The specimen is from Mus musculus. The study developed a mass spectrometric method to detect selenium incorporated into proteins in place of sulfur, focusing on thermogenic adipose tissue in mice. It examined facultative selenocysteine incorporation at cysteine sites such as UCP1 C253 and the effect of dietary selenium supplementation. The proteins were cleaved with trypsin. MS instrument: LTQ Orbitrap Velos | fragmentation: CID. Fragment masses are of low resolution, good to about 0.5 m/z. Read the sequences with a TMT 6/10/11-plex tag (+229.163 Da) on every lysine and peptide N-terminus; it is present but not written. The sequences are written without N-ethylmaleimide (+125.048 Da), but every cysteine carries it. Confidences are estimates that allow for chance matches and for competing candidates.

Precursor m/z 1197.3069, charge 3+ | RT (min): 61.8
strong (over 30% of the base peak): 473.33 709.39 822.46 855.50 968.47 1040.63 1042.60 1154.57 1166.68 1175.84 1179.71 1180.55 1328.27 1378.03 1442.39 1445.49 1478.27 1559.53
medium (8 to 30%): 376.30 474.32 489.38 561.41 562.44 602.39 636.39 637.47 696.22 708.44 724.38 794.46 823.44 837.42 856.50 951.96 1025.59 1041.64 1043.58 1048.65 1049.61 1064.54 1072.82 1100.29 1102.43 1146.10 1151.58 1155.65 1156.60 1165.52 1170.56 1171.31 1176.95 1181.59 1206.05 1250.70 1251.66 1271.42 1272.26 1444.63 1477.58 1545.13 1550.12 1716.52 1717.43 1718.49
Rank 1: KDGGQYALVAACAAGGQ(+0.98)GHAMIVEAYPK
Estimated confidence: weak, 55%
Also possible: KDGGQ(+0.98)YALVAACAAGGQGHAMIVEAYPK [very weak, 25%]
The site of the modification is ambiguous.
Measured neutral mass: 3588.899 Da
Fragment matches, taking the likeliest candidate:
376.30  y1+
473.33  y2+
636.39  y3+
696.22  b9++
951.96  b14++
1048.65  y7+
1102.43  b18++
1170.56  b19++
1179.71  y8+
1180.55  y8+ M+1
1206.05  b20++
1250.70  y9+
1328.27  b22++
1378.03  b23++
1442.39  b24++
1444.63  y11+ or y26++
1477.58  b25++
1559.53  b26++